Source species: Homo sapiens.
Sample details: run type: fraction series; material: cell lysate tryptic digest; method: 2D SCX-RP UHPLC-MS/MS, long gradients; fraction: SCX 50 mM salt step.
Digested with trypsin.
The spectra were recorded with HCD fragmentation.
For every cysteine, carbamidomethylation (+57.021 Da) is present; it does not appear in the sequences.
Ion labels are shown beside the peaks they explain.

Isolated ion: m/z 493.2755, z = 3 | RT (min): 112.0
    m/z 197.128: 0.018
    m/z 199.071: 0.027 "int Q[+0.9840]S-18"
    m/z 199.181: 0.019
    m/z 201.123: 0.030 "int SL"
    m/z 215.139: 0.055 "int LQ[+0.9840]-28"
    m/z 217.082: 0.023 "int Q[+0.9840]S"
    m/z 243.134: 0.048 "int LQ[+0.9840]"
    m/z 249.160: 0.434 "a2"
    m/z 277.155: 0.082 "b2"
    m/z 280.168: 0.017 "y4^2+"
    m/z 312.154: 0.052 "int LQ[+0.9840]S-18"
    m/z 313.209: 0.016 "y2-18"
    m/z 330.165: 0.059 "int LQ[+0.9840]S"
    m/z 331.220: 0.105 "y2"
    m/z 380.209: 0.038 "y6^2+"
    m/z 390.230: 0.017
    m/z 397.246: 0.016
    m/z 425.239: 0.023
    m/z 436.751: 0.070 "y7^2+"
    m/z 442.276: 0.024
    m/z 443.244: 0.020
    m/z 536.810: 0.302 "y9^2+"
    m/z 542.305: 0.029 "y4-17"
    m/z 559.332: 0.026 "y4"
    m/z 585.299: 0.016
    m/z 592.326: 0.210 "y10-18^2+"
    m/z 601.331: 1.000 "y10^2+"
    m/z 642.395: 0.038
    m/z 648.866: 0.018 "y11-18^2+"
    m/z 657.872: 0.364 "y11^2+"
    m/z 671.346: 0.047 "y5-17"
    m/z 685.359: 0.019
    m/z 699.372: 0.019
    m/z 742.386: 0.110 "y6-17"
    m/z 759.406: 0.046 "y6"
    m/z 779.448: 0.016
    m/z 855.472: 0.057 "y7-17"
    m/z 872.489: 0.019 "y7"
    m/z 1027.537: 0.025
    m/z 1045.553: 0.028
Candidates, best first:
1. YLQ[+0.9840]SLLAEVERR (0.99)
Modifications: deamidation on Q3; Formula: C65H108N18O21; Monoisotopic mass: 1476.7936 Da; Error: +7.5 ppm; Protein: Luc7-like protein 3 (LUC7L3, O95232); Location: 88-99; Observed mass: 1476.805 Da; Residues the ladder does not order: S4-L5, A7-E8, V9-E10